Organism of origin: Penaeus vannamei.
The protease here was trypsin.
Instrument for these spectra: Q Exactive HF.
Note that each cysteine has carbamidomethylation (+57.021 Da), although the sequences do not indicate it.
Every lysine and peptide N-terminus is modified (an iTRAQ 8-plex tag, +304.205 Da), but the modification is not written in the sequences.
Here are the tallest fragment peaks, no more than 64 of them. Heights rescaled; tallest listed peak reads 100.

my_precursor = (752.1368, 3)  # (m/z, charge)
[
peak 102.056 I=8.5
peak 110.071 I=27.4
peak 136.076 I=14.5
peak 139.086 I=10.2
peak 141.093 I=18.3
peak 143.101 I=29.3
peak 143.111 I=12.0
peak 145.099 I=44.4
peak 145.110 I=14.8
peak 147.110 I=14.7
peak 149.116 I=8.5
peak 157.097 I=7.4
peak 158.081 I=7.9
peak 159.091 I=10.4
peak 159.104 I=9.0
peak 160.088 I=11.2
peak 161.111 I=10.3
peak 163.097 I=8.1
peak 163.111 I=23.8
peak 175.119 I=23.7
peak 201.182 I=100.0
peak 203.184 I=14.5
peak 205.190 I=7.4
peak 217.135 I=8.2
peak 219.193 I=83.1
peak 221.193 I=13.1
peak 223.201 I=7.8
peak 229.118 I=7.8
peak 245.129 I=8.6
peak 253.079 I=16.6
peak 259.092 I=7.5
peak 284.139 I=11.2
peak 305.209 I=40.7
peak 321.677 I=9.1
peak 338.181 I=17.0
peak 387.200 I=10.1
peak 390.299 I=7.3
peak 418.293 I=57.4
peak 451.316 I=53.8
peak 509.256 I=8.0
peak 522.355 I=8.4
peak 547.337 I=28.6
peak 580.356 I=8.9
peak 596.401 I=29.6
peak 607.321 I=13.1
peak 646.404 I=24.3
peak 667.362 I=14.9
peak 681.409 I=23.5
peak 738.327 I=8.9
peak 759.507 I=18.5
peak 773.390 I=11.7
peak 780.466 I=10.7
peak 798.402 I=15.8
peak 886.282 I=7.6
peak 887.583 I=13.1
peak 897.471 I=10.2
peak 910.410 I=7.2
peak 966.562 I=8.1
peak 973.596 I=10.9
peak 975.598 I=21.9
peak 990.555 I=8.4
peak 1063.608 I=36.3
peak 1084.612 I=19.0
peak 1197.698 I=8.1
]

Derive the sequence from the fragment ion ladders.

The precursor at m/z 752.1368 with charge 3+ has a neutral mass of 2253.389 Da.

y ladder, starting at 19.018 for water plus a proton, read from the C-terminus:
y1 451.316: +432.298 = K(+304.21)
y2 580.356: +129.040 = E
y3 681.409: +101.053 = T
y4 780.466: +99.057 = V
y5 966.562: +186.096 = W
y6 1063.608: +97.046 = P
From the end of the y ladder to the whole peptide (MH+): 1190.79 = a gap that this step does not resolve

Stepping through the b ions from the N-terminus, beginning from a proton (1.007):
b1 418.293: +417.286 = L/I with the terminal +304.21
b2 547.337: +129.044 = E
b3 646.404: +99.067 = V
b4 759.507: +113.103 = L/I

Between the cleavages of b 759.507 and y 1063.608, by the precursor mass: 432.29 = K(+304.21)

It matches LEVIKPWVTEK, which is 2253.386 Da by calculation. Telling L from I takes more than these masses.

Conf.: almost certain
Assigned peaks:
b1	418.29
y1	451.32
y6	1063.61
b5++	596.40
b2	547.34
b3	646.40
y3	681.41
b4	759.51
y4	780.47
immonium W	159.09
WVT internal	387.20
y2	580.36
immonium E	102.06
y5	966.56
a1	390.30